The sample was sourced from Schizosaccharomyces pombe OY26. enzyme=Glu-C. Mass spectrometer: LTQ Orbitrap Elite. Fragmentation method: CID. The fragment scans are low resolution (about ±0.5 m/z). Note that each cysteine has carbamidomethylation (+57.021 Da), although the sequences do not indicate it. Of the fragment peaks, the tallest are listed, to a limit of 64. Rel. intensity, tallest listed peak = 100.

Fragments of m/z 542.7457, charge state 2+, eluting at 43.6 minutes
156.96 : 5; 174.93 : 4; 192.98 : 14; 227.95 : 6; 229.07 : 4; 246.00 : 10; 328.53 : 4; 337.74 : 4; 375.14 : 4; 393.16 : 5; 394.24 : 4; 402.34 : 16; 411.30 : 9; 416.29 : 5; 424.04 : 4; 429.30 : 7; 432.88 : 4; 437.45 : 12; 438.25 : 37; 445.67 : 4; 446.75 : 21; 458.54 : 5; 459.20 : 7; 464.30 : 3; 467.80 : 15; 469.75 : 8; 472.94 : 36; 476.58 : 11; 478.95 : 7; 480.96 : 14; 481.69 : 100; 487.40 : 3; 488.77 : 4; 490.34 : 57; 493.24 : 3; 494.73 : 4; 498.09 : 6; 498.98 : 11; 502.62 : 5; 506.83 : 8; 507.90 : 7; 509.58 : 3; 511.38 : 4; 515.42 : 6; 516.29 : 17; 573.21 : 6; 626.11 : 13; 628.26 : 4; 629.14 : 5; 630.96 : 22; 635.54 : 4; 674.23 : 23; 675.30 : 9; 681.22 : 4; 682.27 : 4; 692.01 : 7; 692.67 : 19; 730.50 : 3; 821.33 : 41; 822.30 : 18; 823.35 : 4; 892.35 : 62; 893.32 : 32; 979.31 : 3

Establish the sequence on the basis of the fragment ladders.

The precursor at m/z 542.7457 with charge 2+ has a neutral mass of 1083.477 Da.

Beginning at a proton (1.007), read the b ions from the N-terminus:
b(n) 459.20: +458.19 = a stretch that the mass alone does not identify
b(n) 573.21: +114.01 = N
b(n) 674.23: +101.02 = T
b(n) 821.33: +147.10 = F
b(n) 892.35: +71.02 = A
b(n) 979.31: +86.96 = S
Step from the last b ion to MH+ less water: 87.16 = S

Combined: [458.19 Da]NTFASS. These steps give only the mass of each gap.

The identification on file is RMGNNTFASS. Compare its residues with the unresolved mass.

The gap of 458.19 is RMGN, calculated 458.206.
Its calculated mass is 1083.477 Da, and the precursor gives 1083.477.

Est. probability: 99%
What each peak is: 174.93 = y2-H2O | 192.98 = y2 | 246.00 = y3-H2O | 393.16 = y4-H2O | 411.30 = b7++ or y4 | 446.75 = b8++ | 459.20 = b4 | 490.34 = b9++ | 573.21 = b5 | 626.11 = y6 | 674.23 = b6 | 675.30 = b6 M+1 | 821.33 = b7 | 822.30 = b7 M+1 | 892.35 = b8 | 893.32 = b8 M+1 | 979.31 = b9